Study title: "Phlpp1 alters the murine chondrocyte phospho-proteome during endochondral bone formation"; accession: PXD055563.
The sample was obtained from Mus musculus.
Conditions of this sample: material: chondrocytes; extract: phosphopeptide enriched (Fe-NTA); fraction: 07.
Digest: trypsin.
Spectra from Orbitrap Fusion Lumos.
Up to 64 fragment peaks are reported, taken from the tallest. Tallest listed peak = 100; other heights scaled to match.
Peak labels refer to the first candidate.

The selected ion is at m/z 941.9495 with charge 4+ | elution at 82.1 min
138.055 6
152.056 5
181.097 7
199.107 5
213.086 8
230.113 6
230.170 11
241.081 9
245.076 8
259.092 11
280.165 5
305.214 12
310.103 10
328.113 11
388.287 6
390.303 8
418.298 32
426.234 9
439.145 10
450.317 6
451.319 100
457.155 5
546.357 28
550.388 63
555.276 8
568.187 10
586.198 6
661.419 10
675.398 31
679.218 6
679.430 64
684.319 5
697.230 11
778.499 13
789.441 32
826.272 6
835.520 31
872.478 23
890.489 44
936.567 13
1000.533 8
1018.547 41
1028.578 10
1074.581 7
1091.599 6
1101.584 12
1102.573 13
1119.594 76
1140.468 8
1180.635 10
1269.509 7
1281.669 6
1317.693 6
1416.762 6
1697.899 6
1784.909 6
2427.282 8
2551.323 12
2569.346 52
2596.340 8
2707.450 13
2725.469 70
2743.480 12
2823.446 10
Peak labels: 451.319 y1, 550.388 y2, 679.430 y3, 778.499 y4, 835.520 y5, 936.567 y6, 1180.635 y8, 418.298 b1, 546.357 b2, 675.398 b3, 789.441 b4, 890.489 b5, 1018.547 b6, 1119.594 b7, 1317.693 b9, 1416.762 b10, 661.419 y3-H2O, 872.478 b5-H2O, 1000.533 b6-H2O, 1101.584 b7-H2O, 1102.573 b7-NH3, 1784.909 b13-H2O, 390.303 a1, 1091.599 a7, 181.097 int TP-H2O, 199.107 int TP, 230.113 int TQ, 241.081 int EE-H2O, 245.076 int DE, 259.092 int EE, 426.234 int PTVQ, 555.276 int PTVQE, 684.319 int PTVQEE, 305.214 whole tag
Best hit: (+304.21)-IQENTQTPTVQEES(+79.97)EEEEVDETGVEVK(+304.21) [very high, 98%]
Calculated mass: 3763.7698 Da; Explained intensity: 68%; Cleavages seen: 16 of 26; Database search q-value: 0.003; Protein's organism: Mus musculus; Measured neutral mass: 3763.769 Da; Cleavage: one end was not made by the enzyme; Residues whose order the peaks leave open: P8-T9, Q11-V19, D20-E21